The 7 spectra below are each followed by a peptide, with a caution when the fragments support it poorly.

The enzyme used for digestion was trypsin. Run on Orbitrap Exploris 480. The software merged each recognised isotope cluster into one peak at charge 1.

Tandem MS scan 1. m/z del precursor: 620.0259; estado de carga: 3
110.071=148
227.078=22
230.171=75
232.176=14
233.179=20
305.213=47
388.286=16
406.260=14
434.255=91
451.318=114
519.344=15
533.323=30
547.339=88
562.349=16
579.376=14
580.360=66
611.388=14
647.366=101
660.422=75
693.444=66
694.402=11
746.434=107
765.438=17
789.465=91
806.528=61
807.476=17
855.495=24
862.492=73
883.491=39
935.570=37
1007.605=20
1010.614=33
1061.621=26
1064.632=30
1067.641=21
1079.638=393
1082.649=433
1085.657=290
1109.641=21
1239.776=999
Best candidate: (+304.21)-NLDVHLPADQK(+304.21)
How sure: 99%
Close rivals: none
Share of listed intensity explained: 19% | Measured neutral mass: 1857.056 Da | Peptide ends: one end was not made by the enzyme
Fragment matches: imm(H) = 110.07 | cleaved tag = 305.21 | y1 = 451.32 | y2-NH3 = 562.35 | y2 = 579.38 | b3 = 647.37 | y3 = 694.40 | b4 = 746.43 | y4 = 765.44 | a5 = 855.50 | y5 = 862.49 | b5 = 883.49

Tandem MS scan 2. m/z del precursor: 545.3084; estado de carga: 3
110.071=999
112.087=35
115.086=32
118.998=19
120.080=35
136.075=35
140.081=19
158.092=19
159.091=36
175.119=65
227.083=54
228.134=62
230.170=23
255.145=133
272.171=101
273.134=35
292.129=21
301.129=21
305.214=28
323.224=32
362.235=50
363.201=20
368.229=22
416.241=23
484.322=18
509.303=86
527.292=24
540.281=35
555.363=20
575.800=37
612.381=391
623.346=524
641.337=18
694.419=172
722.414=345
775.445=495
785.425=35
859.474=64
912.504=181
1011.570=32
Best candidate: (+304.21)-GFNVHYGAVIPR
How sure: 99%
Close rivals: none
Share of listed intensity explained: 92% | Measured neutral mass: 1632.903 Da | Peptide ends: one end was not made by the enzyme
Fragment matches: imm(H) = 110.07 | imm(R-NH3) = 112.09 | imm(F) = 120.08 | imm(Y) = 136.08 | y1-NH3 = 158.09 | y1 = 175.12 | int. GAV = 228.13 | y2-NH3 = 255.15 | y2 = 272.17 | int. HY-CO = 273.13 | int. YGA = 292.13 | int. HY = 301.13 | cleaved tag = 305.21 | b1 = 362.24 | y3-NH3 = 368.23 | y4 = 484.32 | b2 = 509.30 | b7++ = 540.28 | y5 = 555.36 | b8++ = 575.80 | y6 = 612.38 | b3 = 623.35 | a4 = 694.42 | b4 = 722.41 | y7 = 775.45 | b5 = 859.47 | y8 = 912.50 | y9 = 1011.57

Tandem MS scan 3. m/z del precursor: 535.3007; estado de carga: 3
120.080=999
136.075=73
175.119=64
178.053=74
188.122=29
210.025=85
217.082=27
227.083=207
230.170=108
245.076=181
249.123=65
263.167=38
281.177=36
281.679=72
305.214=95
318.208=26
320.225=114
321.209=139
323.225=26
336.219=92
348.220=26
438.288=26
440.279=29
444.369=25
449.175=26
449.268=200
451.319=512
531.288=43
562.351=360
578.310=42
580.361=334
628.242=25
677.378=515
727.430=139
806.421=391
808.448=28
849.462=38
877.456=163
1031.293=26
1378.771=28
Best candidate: (+304.21)-GSIDEAFEK(+304.21)
How sure: 99%
Close rivals: none
Share of listed intensity explained: 74% | Measured neutral mass: 1602.880 Da | Peptide ends: one end was not made by the enzyme
Fragment matches: imm(F) = 120.08 | int. DE-CO = 217.08 | int. DE = 245.08 | y2-H2O++ = 281.68 | cleaved tag = 305.21 | b2 = 449.27 | y1 = 451.32 | b3 = 562.35 | y7++ = 578.31 | y2 = 580.36 | b4 = 677.38 | y3 = 727.43 | b5 = 806.42 | a6 = 849.46 | b6 = 877.46

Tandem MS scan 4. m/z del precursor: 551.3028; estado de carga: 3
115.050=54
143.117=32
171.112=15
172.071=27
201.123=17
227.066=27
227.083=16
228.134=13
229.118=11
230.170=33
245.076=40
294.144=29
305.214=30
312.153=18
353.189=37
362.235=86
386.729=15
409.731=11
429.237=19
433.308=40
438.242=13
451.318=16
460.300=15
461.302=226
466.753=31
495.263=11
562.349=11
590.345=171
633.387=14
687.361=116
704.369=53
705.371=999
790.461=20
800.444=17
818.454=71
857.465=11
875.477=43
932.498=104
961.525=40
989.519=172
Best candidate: no peptide assigned
Measured neutral mass: 1650.887 Da

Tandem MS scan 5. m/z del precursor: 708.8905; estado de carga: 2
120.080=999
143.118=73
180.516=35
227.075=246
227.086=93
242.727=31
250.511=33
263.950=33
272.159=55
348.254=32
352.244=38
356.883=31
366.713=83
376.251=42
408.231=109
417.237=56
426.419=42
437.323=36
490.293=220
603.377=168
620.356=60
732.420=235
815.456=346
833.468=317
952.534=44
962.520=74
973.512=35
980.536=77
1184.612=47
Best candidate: (+304.21)-ANLETFFGLT
How sure: 99%
Close rivals: none
Share of listed intensity explained: 71% | Measured neutral mass: 1415.766 Da | Peptide ends: one end was not made by the enzyme
Fragment matches: imm(F) = 120.08 | y3-H2O = 272.16 | a1 = 348.25 | b1 = 376.25 | b2 = 490.29 | b3 = 603.38 | b4 = 732.42 | b5-H2O = 815.46 | b5 = 833.47 | a6 = 952.53 | b6-H2O = 962.52 | b6 = 980.54

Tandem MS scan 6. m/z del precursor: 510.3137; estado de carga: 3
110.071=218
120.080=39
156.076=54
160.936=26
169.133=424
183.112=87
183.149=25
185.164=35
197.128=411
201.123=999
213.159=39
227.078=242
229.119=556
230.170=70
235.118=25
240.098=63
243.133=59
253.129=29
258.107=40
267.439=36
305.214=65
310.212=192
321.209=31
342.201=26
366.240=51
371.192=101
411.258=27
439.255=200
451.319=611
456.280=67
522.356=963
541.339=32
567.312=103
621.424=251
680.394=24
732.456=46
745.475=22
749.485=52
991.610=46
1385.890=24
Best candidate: DLLPVLEQVAK(+304.21)
How sure: 99%
Close rivals: none
Share of listed intensity explained: 83% | Measured neutral mass: 1527.919 Da
Fragment matches: int. PV-CO = 169.13 | int. VL-CO = 185.16 | int. PV = 197.13 | a2 = 201.12 | int. VL = 213.16 | b2 = 229.12 | int. EQ-H2O = 240.10 | int. LE = 243.13 | int. EQ = 258.11 | cleaved tag = 305.21 | int. LPV = 310.21 | b3 = 342.20 | int. LEQ = 371.19 | a4 = 411.26 | b4 = 439.26 | y1 = 451.32 | y2 = 522.36 | int. PVLEQ = 567.31 | y3 = 621.42 | y4-NH3 = 732.46 | y4 = 749.49 | y6 = 991.61

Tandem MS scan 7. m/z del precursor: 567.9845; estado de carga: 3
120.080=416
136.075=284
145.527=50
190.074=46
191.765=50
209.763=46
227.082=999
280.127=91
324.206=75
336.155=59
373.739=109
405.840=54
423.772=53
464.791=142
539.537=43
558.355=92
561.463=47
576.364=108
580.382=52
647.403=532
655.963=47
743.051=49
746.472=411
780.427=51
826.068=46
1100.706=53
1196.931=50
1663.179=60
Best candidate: (+304.21)-LGTAVVTYAELFN
How sure: 85%
Close rivals: something unlisted [15%]
Share of listed intensity explained: 48% | Measured neutral mass: 1700.932 Da | Peptide ends: one end was not made by the enzyme
Fragment matches: imm(F) = 120.08 | imm(Y) = 136.08 | y2 = 280.13 | int. TYA = 336.16 | b3-H2O = 558.36 | b3 = 576.36 | b4 = 647.40 | b5 = 746.47